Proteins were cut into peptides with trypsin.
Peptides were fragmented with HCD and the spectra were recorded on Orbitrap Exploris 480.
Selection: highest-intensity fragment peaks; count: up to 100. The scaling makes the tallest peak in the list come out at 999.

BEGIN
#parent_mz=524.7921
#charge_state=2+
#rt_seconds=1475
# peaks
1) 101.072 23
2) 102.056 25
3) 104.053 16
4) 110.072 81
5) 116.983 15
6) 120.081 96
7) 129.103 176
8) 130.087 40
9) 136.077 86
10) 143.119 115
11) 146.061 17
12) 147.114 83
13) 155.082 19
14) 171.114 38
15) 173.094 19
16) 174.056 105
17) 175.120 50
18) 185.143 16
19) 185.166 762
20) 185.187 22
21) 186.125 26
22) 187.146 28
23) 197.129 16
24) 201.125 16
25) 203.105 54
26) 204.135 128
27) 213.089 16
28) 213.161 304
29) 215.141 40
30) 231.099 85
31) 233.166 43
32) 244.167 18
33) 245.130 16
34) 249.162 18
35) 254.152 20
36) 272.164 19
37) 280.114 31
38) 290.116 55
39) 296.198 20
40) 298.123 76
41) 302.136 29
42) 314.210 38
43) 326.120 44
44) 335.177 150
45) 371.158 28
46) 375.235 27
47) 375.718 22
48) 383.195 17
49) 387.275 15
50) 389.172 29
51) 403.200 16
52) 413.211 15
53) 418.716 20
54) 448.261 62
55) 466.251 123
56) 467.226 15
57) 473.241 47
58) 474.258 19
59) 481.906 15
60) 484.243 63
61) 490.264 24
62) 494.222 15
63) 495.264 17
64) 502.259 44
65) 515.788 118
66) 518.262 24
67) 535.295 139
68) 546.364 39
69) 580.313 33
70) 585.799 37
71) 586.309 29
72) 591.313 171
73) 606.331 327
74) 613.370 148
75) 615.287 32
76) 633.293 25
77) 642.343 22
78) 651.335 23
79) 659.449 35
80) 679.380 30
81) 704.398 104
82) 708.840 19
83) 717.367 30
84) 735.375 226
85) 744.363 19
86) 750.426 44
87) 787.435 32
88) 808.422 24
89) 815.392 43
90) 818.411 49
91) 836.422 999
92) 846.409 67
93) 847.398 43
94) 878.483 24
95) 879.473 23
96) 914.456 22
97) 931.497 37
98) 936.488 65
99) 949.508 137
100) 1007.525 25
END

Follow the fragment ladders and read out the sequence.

Charge 2+ and m/z 524.7921 put the neutral mass of the precursor at 1047.570 Da.

With water plus a proton (19.018) as the starting point, the y ladder from the C-terminus reads:
y1 147.114: +128.096 = K
y2 204.135: +57.021 = G
y3 335.177: +131.042 = M
y4 448.261: +113.084 = L/I
y5 535.295: +87.034 = S
y6 606.331: +71.036 = A
y7 735.375: +129.044 = E
y8 836.422: +101.047 = T
y9 949.508: +113.086 = L/I
From the end of the y ladder to the whole peptide (MH+): 99.07 = V

b ladder as read from the N-terminus, with a proton (1.007) as the base:
b2 213.161: +212.154 = tentatively L/I + V, order unknown
b3 314.210: +101.049 = T

The matching sequence is VLTEASLMGK, which has a calculated mass of 1047.563 Da. The masses do not tell L from I, so that choice is not read from the ladders.

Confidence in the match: confident, 99%
Peak identities: 147.11 = y1, 204.14 = y2, 335.18 = y3, 448.26 = y4, 535.30 = y5, 606.33 = y6, 735.38 = y7, 836.42 = y8, 418.72 = y8^2+, 949.51 = y9, 213.16 = b2, 314.21 = b3, 129.10 = y1-18, 130.09 = y1-17, 186.13 = y2-18, 518.26 = y5-17, 717.37 = y7-18, 818.41 = y8-18, 931.50 = y9-18, 466.25 = y9-18^2+, 296.20 = b3-18, 185.17 = a2, 515.79 = p-18^2+, 187.15 = int LT-28, 197.13 = int LT-18, 201.13 = int SL, 203.11 = int TE-28, 213.09 = int TE-18, 215.14 = int LT, 231.10 = int TE, 254.15 = int ASL-18, 272.16 = int ASL, 302.14 = int TEA, 389.17 = int TEAS, 403.20 = int ASLM, 102.06 = E immonium, 104.05 = M immonium
Probable co-eluting peptide: LGAEVLYER [z=2] - 171.11 = b2, 175.12 = y1, 467.23 = y3, 580.31 = y4, 679.38 = y5, 808.42 = y6, 936.49 = y8